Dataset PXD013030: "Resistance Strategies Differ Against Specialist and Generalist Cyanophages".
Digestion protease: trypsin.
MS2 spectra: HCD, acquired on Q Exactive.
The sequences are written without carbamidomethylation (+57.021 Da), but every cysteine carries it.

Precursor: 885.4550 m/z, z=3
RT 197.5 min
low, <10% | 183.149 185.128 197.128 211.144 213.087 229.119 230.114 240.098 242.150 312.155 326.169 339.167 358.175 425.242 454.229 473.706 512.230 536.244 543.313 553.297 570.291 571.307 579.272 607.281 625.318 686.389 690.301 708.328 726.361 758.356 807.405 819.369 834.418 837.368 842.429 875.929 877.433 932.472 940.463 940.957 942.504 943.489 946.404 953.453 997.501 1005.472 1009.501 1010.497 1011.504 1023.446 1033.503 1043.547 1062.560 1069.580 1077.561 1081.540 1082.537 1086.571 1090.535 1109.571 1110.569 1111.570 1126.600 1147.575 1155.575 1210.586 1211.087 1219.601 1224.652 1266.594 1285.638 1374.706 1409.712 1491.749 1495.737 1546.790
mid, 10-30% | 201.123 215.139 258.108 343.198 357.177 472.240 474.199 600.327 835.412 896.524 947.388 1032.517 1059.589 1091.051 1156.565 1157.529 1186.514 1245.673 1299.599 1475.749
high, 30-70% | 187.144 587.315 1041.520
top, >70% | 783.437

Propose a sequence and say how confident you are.
TLQEVVVDSHATEWYLPVPLSDR
P(correct): 99%

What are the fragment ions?
internal-LP-CO 183.149; a2 187.144; b2-H2O 197.128; internal-LS 201.123; internal-LP 211.144; b2 215.139; internal-EV 229.119; internal-QE-CO 230.114; internal-QE-H2O 240.098; internal-LQ 242.150; internal-QE 258.108; b3-NH3 326.169; internal-QEV-H2O 339.167; b3 343.198; internal-QEV 357.177; b4-H2O 454.229; b4 472.240; a5 543.313; b5-H2O 553.297; y5-NH3 570.291; b5 571.307; y5 587.315; y6 686.389; y7 783.437; y14^2 842.429; y15-NH3^2 877.433; y8 896.524; y9 1059.589; y20-H2O^2 1147.575; y10 1245.673; y11 1374.706; y12 1475.749; y13 1546.790

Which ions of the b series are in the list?
b2, b3, b4 and b5.

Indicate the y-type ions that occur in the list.
y5, y6, y7, y8, y9, y10, y11, y12, y13 and y14.